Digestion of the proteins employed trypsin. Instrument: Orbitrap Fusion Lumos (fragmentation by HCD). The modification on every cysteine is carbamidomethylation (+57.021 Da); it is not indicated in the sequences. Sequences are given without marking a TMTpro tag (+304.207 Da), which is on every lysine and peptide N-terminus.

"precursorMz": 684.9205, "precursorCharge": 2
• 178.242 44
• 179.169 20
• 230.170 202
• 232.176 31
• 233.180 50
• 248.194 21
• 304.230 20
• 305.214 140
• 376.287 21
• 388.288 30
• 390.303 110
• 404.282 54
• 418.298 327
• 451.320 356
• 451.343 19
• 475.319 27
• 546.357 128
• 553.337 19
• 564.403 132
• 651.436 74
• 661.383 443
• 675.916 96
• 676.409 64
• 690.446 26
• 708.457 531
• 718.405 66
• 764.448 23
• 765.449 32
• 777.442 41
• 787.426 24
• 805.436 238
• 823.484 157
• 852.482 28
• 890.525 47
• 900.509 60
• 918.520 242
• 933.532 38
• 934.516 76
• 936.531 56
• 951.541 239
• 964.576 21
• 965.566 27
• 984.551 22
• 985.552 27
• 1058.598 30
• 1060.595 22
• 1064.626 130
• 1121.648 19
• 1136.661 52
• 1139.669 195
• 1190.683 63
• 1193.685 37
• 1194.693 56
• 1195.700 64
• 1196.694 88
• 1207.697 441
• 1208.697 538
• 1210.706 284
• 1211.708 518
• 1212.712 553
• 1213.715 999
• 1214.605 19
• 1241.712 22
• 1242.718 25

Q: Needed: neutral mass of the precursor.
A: In daltons, 1367.826, from (m/z − 1.00728) × 2.

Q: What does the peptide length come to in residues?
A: Residue count: 7.

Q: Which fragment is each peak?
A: y1 = 451.320 | y2 = 564.403 | y3 = 651.436 | y4 = 708.457 | y5 = 823.484 | y6 = 951.541 | b1 = 418.298 | b2 = 546.357 | b3 = 661.383 | b4 = 718.405 | b5 = 805.436 | b6 = 918.520 | y4-H2O = 690.446 | y6-H2O = 933.532 | y6-NH3 = 934.516 | b5-H2O = 787.426 | b6-H2O = 900.509 | a1 = 390.303 | a5 = 777.442 | a6 = 890.525 | p-H2O++ = 675.916 | p-NH3++ = 676.409 | tag ion = 305.214

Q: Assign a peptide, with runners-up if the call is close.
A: LQDGSIK (confidence 99%)

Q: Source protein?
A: Protein-L-isoaspartate(D-aspartate) O-methyltransferase (PCMT1, P22061), residues 198 to 204.

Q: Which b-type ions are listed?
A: b1, b2, b3, b4, b5 and b6.

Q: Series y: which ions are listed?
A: y1, y2, y3, y4, y5 and y6.

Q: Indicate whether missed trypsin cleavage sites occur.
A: Missed cleavages: none.